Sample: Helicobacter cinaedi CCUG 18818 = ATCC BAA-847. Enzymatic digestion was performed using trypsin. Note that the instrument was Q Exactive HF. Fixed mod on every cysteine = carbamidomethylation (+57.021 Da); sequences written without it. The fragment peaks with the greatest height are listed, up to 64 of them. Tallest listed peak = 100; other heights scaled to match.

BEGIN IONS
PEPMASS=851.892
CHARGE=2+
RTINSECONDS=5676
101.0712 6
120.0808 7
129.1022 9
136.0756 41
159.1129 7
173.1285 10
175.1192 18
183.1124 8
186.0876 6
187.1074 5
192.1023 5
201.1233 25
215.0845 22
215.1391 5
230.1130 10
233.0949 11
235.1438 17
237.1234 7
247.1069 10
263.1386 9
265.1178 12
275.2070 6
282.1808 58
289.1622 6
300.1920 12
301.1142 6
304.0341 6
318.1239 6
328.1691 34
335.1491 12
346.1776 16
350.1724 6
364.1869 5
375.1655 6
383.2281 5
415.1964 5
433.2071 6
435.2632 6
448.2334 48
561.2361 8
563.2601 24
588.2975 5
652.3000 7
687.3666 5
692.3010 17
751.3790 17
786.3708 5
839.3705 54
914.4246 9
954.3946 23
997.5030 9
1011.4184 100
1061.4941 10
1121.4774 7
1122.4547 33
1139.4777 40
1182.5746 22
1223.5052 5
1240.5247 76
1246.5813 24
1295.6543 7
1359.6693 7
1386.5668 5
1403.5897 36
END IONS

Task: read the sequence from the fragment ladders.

Precursor m/z 851.892, charge 2+, neutral mass 1701.769 Da.

The y ions, taken from the C-terminus, build up from water plus a proton (19.018):
y1 175.1192: +156.1014 = R
y2 335.1491: +160.0299 = C(+57.02)
y3 448.2334: +113.0843 = L/I
y4 563.2601: +115.0267 = D
y5 692.3010: +129.0409 = E
y6 839.3705: +147.0695 = F
y7 954.3946: +115.0241 = D
y8 1011.4184: +57.0238 = G
y9 1139.4777: +128.0593 = Q
y10 1240.5247: +101.0470 = T
y11 1403.5897: +163.0650 = Y
The whole peptide (MH+) lies 299.19 above the last y ion, matching a stretch that the mass alone does not identify

b series (read from the N-terminus; start 1.007, a proton):
b2 201.1233: +200.1160 = maybe L/I + S, or T + V; order not shown
b3 300.1920: +99.0687 = V

That gives (200.1160 Da)VYTQGDFEDLCR; these steps do not settle the rest. I and L are not distinguished.

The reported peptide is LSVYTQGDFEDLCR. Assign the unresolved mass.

The gap of 200.1160 is LS, calculated 200.116.
Its calculated mass is 1701.767 Da, and the precursor gives 1701.769.

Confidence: 0.99
Assignments: imm. Q at 101.0712, imm. F at 120.0808, imm. Y at 136.0756, int. SV-CO at 159.1129, a2+ at 173.1285, y1+ at 175.1192, b2-H2O+ at 183.1124, int. QG at 186.0876, int. SV at 187.1074, b2+ at 201.1233, int. TQ at 230.1130, int. VY-CO at 235.1438, int. YT-CO at 237.1234, int. YT-H2O at 247.1069, int. VY at 263.1386, int. YT at 265.1178, b3-H2O+ at 282.1808, b3+ at 300.1920, int. QGD at 301.1142, y2-NH3+ at 318.1239, y2+ at 335.1491, int. VYT-H2O at 346.1776, int. SVY at 350.1724, int. VYT at 364.1869, y3+ at 448.2334, y9-H2O++ at 561.2361, y4+ at 563.2601, y5+ at 692.3010, y6+ at 839.3705, y7+ at 954.3946, y8+ at 1011.4184, y9-H2O+ at 1121.4774, y9-NH3+ at 1122.4547, y9+ at 1139.4777, y10-NH3+ at 1223.5052, y10+ at 1240.5247, y11-NH3+ at 1386.5668, y11+ at 1403.5897